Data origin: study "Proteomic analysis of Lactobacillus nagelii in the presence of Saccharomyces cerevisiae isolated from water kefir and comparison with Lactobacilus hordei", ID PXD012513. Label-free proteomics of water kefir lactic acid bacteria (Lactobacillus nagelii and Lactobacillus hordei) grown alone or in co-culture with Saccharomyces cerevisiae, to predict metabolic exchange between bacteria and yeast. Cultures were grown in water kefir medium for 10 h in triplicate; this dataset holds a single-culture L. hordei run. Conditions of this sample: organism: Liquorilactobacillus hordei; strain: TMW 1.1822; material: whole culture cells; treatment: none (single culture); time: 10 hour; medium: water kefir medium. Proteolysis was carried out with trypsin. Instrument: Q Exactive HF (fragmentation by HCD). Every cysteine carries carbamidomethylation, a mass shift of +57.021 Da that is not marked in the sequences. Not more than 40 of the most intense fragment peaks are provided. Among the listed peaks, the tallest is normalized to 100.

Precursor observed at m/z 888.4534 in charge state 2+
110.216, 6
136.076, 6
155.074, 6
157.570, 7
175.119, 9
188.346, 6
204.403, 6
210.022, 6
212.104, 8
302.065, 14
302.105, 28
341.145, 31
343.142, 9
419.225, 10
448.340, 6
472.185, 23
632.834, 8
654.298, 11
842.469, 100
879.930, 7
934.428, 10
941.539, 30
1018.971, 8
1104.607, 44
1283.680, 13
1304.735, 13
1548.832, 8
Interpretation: MPNESIYVPVQVGTNK (90%)
Elemental formula: C78H126N20O25S | Theoretical neutral mass: 1774.8924 Da | Precursor error: -0.1 ppm | Bond coverage: 6 of 15 | Protein match: Exopolysaccharide biosynthesis protein (BSQ49_00360, A0A3Q8C8C6)
Fragment ions: 419.225 = y4; 842.469 = y8; 941.539 = y9; 1104.607 = y10; 1304.735 = y12; 343.142 = b3; 472.185 = b4; 934.428 = b8; 654.298 = b6-H2O; 879.930 = parent-NH3 2+; 212.104 = internal-PN; 341.145 = internal-PNE; 136.076 = imm(Y)